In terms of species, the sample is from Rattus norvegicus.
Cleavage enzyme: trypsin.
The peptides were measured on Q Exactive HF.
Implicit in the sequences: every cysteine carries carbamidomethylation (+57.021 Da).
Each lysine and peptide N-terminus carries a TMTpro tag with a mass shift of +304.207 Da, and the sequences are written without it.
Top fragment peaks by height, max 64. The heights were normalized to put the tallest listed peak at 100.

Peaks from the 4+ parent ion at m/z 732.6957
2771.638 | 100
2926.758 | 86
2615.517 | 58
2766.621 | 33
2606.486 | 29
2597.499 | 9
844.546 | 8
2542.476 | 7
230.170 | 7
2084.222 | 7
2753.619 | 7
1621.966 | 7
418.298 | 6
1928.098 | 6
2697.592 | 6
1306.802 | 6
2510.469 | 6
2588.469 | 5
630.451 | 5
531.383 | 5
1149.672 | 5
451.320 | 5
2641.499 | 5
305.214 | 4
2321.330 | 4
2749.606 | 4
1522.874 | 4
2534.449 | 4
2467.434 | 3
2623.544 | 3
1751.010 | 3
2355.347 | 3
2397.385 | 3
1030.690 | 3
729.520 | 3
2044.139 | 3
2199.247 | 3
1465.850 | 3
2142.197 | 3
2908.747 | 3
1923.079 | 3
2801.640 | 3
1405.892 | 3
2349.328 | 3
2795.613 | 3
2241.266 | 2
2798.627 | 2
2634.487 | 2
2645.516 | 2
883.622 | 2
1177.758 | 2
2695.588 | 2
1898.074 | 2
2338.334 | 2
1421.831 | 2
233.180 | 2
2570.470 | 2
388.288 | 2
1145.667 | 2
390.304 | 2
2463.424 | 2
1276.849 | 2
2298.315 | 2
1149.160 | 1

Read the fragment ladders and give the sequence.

The precursor at m/z 732.6957, charge 4+, has a neutral mass of 2926.754 Da.

Reading the y ions from the C-terminus, with water plus a proton (19.018) as the start:
y1 451.320: +432.302 = K(+304.21)
y2 883.622: +432.302 = K(+304.21)
y3 1030.690: +147.068 = F
y4 1177.758: +147.068 = F
y5 1306.802: +129.044 = E
y6 1421.831: +115.029 = D
y7 1522.874: +101.043 = T
y9 2084.222: +561.348 = a mass that would fit E + K(+304.21)
y10 2199.247: +115.025 = D
y11 2298.315: +99.068 = V
y12 2397.385: +99.070 = V
y13 2510.469: +113.084 = L/I
Step from the last y ion to MH+: 417.29 = L/I with the terminal +304.21

b ladder, starting at 1.007 for a proton, read from the N-terminus:
b1 418.298: +417.291 = L/I with the terminal +304.21
b2 531.383: +113.085 = L/I
b3 630.451: +99.068 = V
b4 729.520: +99.069 = V
b5 844.546: +115.026 = D
b6 1276.849: +432.303 = K(+304.21)
b7 1405.892: +129.043 = E
b9 1621.966: +216.074 = a mass that would fit D + T, or E + S
b10 1751.010: +129.044 = E
b11 1898.074: +147.064 = F
What is left from the last b ion to MH+ less water: 1011.68 = a gap, left open

The match is the peptide LLVVDKETDEFFKK. Its calculated mass is 2926.753 Da. The mass differences alone cannot distinguish L from I.

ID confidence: secure, 99%
Marked peaks:
  305.214 intact tag
  390.304 a1
  418.298 b1
  451.320 y1
  531.383 b2
  630.451 b3
  729.520 b4
  844.546 b5
  883.622 y2
  1030.690 y3
  1149.672 y11²⁺
  1177.758 y4
  1276.849 b6
  1306.802 y5
  1405.892 b7
  1421.831 y6
  1522.874 y7
  1621.966 b9
  1751.010 b10
  1898.074 b11
  2084.222 y9
  2199.247 y10
  2298.315 y11
  2397.385 y12
  2510.469 y13